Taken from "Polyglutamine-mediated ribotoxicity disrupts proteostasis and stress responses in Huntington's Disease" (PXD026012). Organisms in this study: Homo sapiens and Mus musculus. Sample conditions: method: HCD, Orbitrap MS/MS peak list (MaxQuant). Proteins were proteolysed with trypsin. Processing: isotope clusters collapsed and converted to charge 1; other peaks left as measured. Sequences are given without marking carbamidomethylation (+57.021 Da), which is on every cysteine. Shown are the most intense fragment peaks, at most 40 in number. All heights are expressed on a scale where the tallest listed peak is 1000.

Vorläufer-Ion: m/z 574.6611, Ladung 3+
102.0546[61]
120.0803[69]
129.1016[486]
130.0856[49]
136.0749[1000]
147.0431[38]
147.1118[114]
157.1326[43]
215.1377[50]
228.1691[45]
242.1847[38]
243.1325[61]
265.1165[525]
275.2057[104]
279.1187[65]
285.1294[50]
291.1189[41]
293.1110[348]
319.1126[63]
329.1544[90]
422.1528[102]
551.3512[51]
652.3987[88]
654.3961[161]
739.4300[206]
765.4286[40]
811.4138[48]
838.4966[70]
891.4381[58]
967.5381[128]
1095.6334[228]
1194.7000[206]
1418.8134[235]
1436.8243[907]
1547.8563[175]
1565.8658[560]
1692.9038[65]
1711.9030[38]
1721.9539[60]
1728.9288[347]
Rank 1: ALEKIDLKFIDTTSK
Probability: 60%
Competing matches: something else (40%)
Neutral mass: 1720.961 Da
Interpreted peaks:
102.0546[61] (imm(E))
120.0803[69] (imm(F))
129.1016[486] (y1-H2O)
130.0856[49] (y1-NH3)
136.0749[1000] (?)
147.0431[38] (?)
147.1118[114] (y1)
157.1326[43] (a2)
215.1377[50] (?)
228.1691[45] (?)
242.1847[38] (?)
243.1325[61] (?)
265.1165[525] (?)
275.2057[104] (?)
279.1187[65] (?)
285.1294[50] (?)
291.1189[41] (?)
293.1110[348] (?)
319.1126[63] (?)
329.1544[90] (?)
422.1528[102] (?)
551.3512[51] (?)
652.3987[88] (?)
654.3961[161] (?)
739.4300[206] (?)
765.4286[40] (?)
811.4138[48] (y7)
838.4966[70] (?)
891.4381[58] (?)
967.5381[128] (?)
1095.6334[228] (?)
1194.7000[206] (?)
1418.8134[235] (?)
1436.8243[907] (?)
1547.8563[175] (?)
1565.8658[560] (?)
1692.9038[65] (?)
1711.9030[38] (?)
1721.9539[60] (?)
1728.9288[347] (?)